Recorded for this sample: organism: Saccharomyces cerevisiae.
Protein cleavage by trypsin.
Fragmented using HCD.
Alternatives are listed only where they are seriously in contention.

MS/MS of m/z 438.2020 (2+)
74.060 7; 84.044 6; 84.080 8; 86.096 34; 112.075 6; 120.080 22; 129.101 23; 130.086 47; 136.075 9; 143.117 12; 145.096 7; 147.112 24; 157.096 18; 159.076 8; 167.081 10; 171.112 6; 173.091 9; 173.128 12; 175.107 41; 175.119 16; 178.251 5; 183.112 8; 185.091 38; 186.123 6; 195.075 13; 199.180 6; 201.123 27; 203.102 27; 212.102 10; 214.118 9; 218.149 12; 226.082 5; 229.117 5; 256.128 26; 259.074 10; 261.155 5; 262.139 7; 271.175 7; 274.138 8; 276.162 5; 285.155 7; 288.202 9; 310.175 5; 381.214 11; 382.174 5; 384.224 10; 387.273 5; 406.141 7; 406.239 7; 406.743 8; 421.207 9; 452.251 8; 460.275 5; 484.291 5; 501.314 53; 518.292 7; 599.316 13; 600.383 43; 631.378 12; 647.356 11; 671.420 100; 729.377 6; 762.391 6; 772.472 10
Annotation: 84.044 is imm. E-H2O, 84.080 is imm. K-NH3, 120.080 is imm. F, 129.101 is y_1-H2O+, 130.086 is y_1-NH3+, 136.075 is imm. Y, 147.112 is y_1+, 201.123 is y_2-NH3+, 218.149 is y_2+, 259.074 is b_2-H2O+, 381.214 is y_3+, 382.174 is int(FAY), 406.141 is b_3-H2O+, 452.251 is y_4+, 599.316 is y_5+
Best candidate: EM[Oxidation]FAYAK
Est. probability: 99%
Elemental formula: C40H58N8O12S
Mass error: -0.0 ppm
Explained intensity: 25%
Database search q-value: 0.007
Observed mass: 874.389 Da
Order not fixed by the main ion series: E1-M2